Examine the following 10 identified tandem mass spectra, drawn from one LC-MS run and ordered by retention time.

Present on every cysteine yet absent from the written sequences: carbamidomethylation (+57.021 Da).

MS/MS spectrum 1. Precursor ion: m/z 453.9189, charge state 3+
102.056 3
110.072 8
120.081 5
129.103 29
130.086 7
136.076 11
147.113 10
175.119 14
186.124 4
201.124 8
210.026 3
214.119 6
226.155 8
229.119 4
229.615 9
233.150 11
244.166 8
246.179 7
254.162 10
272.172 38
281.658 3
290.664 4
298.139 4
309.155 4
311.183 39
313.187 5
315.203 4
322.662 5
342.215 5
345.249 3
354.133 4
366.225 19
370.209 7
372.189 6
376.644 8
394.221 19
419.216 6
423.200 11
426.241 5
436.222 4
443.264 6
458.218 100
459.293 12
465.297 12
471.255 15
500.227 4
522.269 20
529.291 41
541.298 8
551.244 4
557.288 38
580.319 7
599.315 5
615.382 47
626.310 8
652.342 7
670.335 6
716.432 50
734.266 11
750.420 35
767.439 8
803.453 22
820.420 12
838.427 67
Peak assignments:
* 147.113 = y(1) +K
* 246.179 = y(2) +V
* 716.432 = y(6)
* 803.453 = y(7) +S
* 186.124 = b(2) +KG
* 557.288 = b(5) +IEE
* 322.662 = b(6)^2 +S
* 443.264 = b(8)^2 +LK
* 129.103 = y(1)-H2O
* 130.086 = y(1)-NH3
* 342.215 = y(3)-H2O
* 458.218 = y(4)-NH3
* 229.615 = y(4)-NH3^2
* 522.269 = y(9)-H2O^2
* 626.310 = b(6)-H2O
* 370.209 = b(7)-H2O^2
* 471.255 = int. LKDN
* 102.056 = Imm-E
Proposed sequence: KGIEESLKDNVK, probability 0.95
Modifications: none
Calculated mass: 1358.7405 Da
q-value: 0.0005
Looks chimeric with: VEAPKPAEPEAPK/3 at m/z 454.91, with b(2) 229.119, y(2) 244.166, y(3) 315.203, y(5) 541.298, y(6) 670.335, y(8) 838.427

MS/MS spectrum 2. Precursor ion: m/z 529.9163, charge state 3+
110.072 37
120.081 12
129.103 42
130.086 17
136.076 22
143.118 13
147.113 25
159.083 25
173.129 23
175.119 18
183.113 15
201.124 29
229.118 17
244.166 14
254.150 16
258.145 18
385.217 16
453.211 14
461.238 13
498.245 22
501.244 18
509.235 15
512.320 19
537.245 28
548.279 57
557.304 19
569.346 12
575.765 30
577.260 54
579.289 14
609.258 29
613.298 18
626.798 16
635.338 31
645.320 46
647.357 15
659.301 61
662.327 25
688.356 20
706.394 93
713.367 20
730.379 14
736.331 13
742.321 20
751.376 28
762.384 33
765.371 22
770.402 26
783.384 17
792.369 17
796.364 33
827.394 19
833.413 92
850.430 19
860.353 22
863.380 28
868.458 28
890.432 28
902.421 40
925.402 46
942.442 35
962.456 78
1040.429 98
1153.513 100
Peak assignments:
* 147.113 = y(1) +K
* 461.238 = y(4) +DQA
* 860.353 = y(7) +HM[Oxidation]D
* 609.258 = y(10)^2 +LDE
* 201.124 = b(2) +LS
* 129.103 = y(1)-H2O
* 130.086 = y(1)-NH3
* 659.301 = y(6)-CH4SO
* 796.364 = y(7)-CH4SO
* 925.402 = y(8)-CH4SO
* 1040.429 = y(9)-CH4SO
* 1153.513 = y(10)-CH4SO
* 577.260 = y(10)-CH4SO^2
* 183.113 = b(2)-H2O
* 254.150 = b(3)-H2O
* 173.129 = a(2)
* 244.166 = a(3)
* 110.072 = Imm-H
Proposed sequence: LSAVLDEHM[Oxidation]DDQAK, probability 0.90
Modifications: oxidation on M9
Calculated mass: 1586.7246 Da
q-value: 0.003

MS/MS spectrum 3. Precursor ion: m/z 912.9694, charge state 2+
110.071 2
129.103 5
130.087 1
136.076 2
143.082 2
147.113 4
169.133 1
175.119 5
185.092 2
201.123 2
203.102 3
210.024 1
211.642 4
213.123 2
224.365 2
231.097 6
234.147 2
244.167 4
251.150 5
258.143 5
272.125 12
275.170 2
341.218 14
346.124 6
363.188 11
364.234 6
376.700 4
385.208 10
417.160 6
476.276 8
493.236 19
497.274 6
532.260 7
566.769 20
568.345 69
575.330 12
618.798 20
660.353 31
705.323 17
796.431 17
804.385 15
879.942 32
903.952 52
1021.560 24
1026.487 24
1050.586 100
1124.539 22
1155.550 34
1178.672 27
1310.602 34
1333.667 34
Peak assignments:
* 147.113 = y(1) +K
* 275.170 = y(2) +Q
* 568.345 = y(5) +PPV
* 796.431 = y(7) +NN
* 1155.550 = y(10) +CAQ
* 143.082 = b(2) +AA
* 272.125 = b(3) +E
* 385.208 = b(4) +I
* 129.103 = y(1)-H2O
* 130.087 = y(1)-NH3
* 258.143 = y(2)-NH3
* 1310.602 = y(12)-NH3
* 903.952 = precursor-H2O^2
Proposed sequence: AAEIIATCAQNNPPVQK, probability 0.99
Modifications: only the fixed ones
Calculated mass: 1823.9200 Da
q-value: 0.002

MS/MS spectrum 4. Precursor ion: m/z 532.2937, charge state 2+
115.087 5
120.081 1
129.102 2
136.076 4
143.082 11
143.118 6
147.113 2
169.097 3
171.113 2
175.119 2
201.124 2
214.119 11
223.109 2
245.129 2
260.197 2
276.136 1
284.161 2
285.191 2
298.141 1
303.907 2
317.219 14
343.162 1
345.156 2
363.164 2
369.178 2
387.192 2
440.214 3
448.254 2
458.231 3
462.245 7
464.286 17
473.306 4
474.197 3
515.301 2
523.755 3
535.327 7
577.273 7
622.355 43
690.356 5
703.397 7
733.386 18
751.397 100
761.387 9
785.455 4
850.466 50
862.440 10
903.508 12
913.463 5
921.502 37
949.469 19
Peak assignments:
* 147.113 = y(1) +K
* 260.197 = y(2) +L
* 317.219 = y(3) +G
* 464.286 = y(4) +F
* 535.327 = y(5) +A
* 622.355 = y(6) +S
* 751.397 = y(7) +E
* 850.466 = y(8) +V
* 921.502 = y(9) +A
* 143.082 = b(2) +AA
* 214.119 = b(3) +A
* 129.102 = y(1)-H2O
* 733.386 = y(7)-H2O
* 115.087 = a(2)
* 143.118 = int. AV-CO
* 171.113 = int. AV
* 276.136 = int. AFG
* 363.164 = int. SAFG
* 120.081 = Imm-F
Proposed sequence: AAAVESAFGLK, probability 0.99
Modifications: none
Calculated mass: 1062.5710 Da
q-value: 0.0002

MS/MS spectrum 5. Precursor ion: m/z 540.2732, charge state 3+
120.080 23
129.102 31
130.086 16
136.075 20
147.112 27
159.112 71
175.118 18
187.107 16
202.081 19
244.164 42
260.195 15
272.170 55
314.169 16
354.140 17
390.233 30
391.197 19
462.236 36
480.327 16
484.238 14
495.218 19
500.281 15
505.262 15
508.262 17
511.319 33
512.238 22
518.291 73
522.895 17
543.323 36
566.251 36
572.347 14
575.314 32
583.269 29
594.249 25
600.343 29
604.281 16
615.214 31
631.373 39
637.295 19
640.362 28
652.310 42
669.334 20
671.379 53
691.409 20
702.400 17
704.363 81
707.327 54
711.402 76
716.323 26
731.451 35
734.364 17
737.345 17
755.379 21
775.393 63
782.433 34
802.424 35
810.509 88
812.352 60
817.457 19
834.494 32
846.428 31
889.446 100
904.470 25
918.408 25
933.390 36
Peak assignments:
* 147.112 = y(1) +K
* 244.164 = y(2) +P
* 391.197 = y(3) +M[Oxidation]
* 462.236 = y(4) +A
* 575.314 = y(5) +L
* 704.363 = y(6) +E
* 775.393 = y(7) +A
* 846.428 = y(8) +A
* 202.081 = b(2) +SN
* 129.102 = y(1)-H2O
* 130.086 = y(1)-NH3
* 511.319 = y(5)-CH4SO
* 640.362 = y(6)-CH4SO
* 711.402 = y(7)-CH4SO
* 782.433 = y(8)-CH4SO
* 512.238 = b(6)-H2O
* 583.269 = b(7)-H2O
* 755.379 = b(9)-H2O
Proposed sequence: SNSAGLAATAAELAM[Oxidation]PK, probability 0.99
Modifications: oxidation on M15
Calculated mass: 1617.8032 Da
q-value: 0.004
Looks chimeric with: CTTDHISMAGPWLK/3 at m/z 539.59, with y(2) 260.195, y(4) 543.323, y(5) 600.343, b(5) 615.214, y(6) 671.379, y(7) 802.424

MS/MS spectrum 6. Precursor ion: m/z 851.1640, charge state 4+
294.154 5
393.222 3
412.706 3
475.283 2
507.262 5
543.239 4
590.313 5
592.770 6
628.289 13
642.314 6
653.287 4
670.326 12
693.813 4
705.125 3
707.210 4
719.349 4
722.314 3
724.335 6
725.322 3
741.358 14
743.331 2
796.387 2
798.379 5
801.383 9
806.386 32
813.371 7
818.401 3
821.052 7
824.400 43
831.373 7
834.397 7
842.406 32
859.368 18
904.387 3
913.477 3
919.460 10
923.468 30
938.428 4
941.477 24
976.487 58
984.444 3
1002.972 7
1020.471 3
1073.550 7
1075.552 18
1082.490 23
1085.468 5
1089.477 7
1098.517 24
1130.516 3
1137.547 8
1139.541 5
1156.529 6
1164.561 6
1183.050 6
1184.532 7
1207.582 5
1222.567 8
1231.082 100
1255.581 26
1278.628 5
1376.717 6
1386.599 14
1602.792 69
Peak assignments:
* 475.283 = y(4)
* 590.313 = y(5) +D
* 719.349 = y(6) +E
* 806.386 = y(7) +S
* 919.460 = y(8) +L
* 976.487 = y(9) +G
* 1075.552 = y(10) +V
* 1376.717 = y(13) +VAM
* 1602.792 = y(15) +PE
* 1082.490 = y(19)^2
* 1231.082 = y(22)^2 +PSI
* 821.052 = y(22)^3
* 294.154 = b(3) +VGH
* 393.222 = b(4) +V
* 507.262 = b(5) +N
* 670.326 = b(6) +Y
* 741.358 = b(7) +A
* 842.406 = b(8) +T
* 941.477 = b(9) +V
* 1098.517 = b(20)^2
* 1130.516 = y(20)-NH3^2
* 1222.567 = y(22)-NH3^2
* 724.335 = b(7)-NH3
* 824.400 = b(8)-H2O
* 412.706 = b(8)-H2O^2
* 923.468 = b(9)-H2O
* 913.477 = a(9)
* 722.314 = int. PSICYT
Proposed sequence: VGHVNYATVPSICYTHPEVAMVGLSEDEAKK, probability 0.99
Modifications: only the fixed ones
Calculated mass: 3400.6432 Da
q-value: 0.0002

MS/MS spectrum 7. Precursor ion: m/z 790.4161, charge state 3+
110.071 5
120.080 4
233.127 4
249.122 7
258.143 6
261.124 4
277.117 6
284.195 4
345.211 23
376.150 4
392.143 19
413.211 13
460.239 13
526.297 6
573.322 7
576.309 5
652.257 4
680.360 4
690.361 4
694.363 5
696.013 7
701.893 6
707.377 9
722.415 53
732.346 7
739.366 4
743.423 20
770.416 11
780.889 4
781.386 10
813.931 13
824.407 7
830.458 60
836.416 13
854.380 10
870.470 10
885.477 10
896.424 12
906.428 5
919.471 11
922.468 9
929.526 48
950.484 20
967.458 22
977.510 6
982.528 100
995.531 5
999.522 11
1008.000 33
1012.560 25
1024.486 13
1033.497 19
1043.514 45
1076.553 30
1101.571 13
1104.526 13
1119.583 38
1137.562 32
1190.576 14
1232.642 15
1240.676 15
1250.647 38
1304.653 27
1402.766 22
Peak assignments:
* 413.211 = y(3) +HEK
* 526.297 = y(4) +L
* 722.415 = y(6) +PV
* 885.477 = y(7) +Y
* 982.528 = y(8) +P
* 1119.583 = y(9) +H
* 1402.766 = y(12) +GLL
* 701.893 = y(12)^2
* 770.416 = y(13)^2 +H
* 813.931 = y(14)^2 +S
* 870.470 = y(15)^2 +L
* 950.484 = y(16)^2 +C
* 1008.000 = y(17)^2 +D
* 1043.514 = y(18)^2 +A
* 696.013 = y(18)^3
* 284.195 = b(3) +LGI
* 967.458 = b(9)
* 1024.486 = b(10) +G
* 1137.562 = b(11) +L
* 1250.647 = b(12) +L
* 694.363 = b(13)^2 +H
* 824.407 = b(15)^2 +PY
* 922.468 = b(17)^2 +PV
* 258.143 = y(2)-H2O
* 1101.571 = y(9)-H2O
* 1232.642 = b(12)-H2O
* 576.309 = int. PVLHE
* 707.377 = int. PYPVLH
* 110.071 = Imm-H
Proposed sequence: LGIADCLSHGLLHPYPVLHEK, probability 0.99
Modifications: only the fixed ones
Calculated mass: 2368.2362 Da
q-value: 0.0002
Looks chimeric with: FEDLM[Oxidation]VSGIIDPTK/2 at m/z 790.89, with b(2) 277.117, y(3) 345.211, b(3) 392.143, y(4) 460.239, y(5) 573.322, b(5) 652.257, y(7) 743.423, y(8) 830.458, y(9) 929.526, y(10) 1076.553

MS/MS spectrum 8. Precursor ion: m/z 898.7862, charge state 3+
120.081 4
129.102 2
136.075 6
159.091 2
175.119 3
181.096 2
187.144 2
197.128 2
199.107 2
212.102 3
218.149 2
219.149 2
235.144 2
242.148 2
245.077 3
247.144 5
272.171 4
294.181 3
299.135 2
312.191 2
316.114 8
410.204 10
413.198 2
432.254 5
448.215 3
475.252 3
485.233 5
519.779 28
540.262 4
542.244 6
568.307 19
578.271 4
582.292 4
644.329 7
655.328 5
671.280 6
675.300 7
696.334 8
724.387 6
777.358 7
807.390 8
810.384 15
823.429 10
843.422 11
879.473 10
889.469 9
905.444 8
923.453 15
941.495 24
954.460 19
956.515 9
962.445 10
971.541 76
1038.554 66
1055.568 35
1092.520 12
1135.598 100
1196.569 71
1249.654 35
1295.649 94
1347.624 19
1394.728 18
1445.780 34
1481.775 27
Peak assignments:
* 175.119 = y(1) +R
* 432.254 = y(4) +SLG
* 644.329 = y(6) +PD
* 941.495 = y(9) +PSL
* 1038.554 = y(10) +P
* 519.779 = y(10)^2
* 1135.598 = y(11) +P
* 568.307 = y(11)^2
* 1249.654 = y(12) +N
* 247.144 = b(2) +FV
* 410.204 = b(3) +Y
* 219.149 = a(2)
* 413.198 = int. SLPD
* 120.081 = Imm-F
* 136.075 = Imm-Y
Proposed sequence: FVYVPDLEGYYVNPPPSLPDSLGR, probability 0.90
Modifications: none
Calculated mass: 2693.3377 Da
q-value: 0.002

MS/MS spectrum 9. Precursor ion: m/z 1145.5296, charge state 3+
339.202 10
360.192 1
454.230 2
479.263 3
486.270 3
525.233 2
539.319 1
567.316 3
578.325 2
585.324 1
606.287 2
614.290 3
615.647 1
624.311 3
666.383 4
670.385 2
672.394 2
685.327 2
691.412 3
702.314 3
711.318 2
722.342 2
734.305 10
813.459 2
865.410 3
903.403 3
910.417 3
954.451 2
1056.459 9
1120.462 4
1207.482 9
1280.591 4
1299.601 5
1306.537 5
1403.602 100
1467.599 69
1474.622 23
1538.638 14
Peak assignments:
* 614.290 = y(4)
* 685.327 = y(5) +A
* 903.403 = y(7) +AM[Oxidation]
* 1120.462 = y(9) +GC
* 1207.482 = y(10) +S
* 1467.599 = y(12) +PY
* 734.305 = y(12)^2
* 1538.638 = y(13) +A
* 525.233 = b(4)
* 624.311 = b(5) +V
* 954.451 = b(9)
* 1056.459 = y(9)-CH4SO
* 1403.602 = y(12)-CH4SO
* 360.192 = b(3)-H2O
* 606.287 = b(5)-H2O
* 865.410 = b(8)-H2O
* 1280.591 = b(13)-H2O
* 339.202 = int. PLQ
* 486.270 = int. PLQF
Proposed sequence: YTIM[Oxidation]VSATASDAAPLQFLAPYSGCAM[Oxidation]AEYFR, probability 0.90
Modifications: oxidation on M4 and oxidation on M26
Calculated mass: 3433.5669 Da
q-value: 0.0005

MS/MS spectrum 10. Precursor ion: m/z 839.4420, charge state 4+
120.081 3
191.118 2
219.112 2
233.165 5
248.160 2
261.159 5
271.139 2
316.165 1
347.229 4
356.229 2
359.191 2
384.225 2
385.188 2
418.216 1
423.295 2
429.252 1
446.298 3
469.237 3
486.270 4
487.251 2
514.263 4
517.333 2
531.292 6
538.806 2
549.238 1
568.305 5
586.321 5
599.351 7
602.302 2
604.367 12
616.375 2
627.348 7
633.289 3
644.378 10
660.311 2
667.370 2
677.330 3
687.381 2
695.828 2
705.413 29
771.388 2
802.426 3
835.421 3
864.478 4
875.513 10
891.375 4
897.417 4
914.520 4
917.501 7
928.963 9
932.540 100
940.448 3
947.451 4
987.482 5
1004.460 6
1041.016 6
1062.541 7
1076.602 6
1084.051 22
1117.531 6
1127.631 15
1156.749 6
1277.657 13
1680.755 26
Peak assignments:
* 248.160 = y(2) +TK
* 347.229 = y(3) +V
* 446.298 = y(4) +V
* 517.333 = y(5) +A
* 604.367 = y(6) +S
* 705.413 = y(7) +T
* 875.513 = y(9) +GL
* 932.540 = y(10) +G
* 261.159 = b(2) +IF
* 531.292 = b(5) +VGN
* 644.378 = b(6) +L
* 514.263 = b(5)-NH3
* 627.348 = b(6)-NH3
* 233.165 = a(2)
* 191.118 = int. FA-CO
* 219.112 = int. FA
* 271.139 = int. VGN
* 316.165 = int. PFA
* 359.191 = int. KET
* 384.225 = int. VGNL
* 429.252 = int. LPFA
* 633.289 = int. PFATTD
* 120.081 = Imm-F
Proposed sequence: IFVGNLPFATTDEELKETFNGVGGLTSAVVTK, probability 0.90
Modifications: none
Calculated mass: 3353.7395 Da
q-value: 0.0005

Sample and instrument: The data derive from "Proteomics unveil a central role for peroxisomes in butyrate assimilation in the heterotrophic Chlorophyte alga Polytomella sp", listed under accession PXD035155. This one is from Polytomella sp. SAG 198.80. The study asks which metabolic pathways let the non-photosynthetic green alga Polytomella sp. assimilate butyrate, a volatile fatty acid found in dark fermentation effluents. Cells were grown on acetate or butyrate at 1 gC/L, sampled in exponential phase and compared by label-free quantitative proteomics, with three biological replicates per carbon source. Sample details: strain: SAG 198.80; material: cells; medium: HAP medium with acetate (1 gC/L); time: exponential growth phase. Enzymatic digestion was performed using trypsin. The spectra were recorded on Q Exactive HF.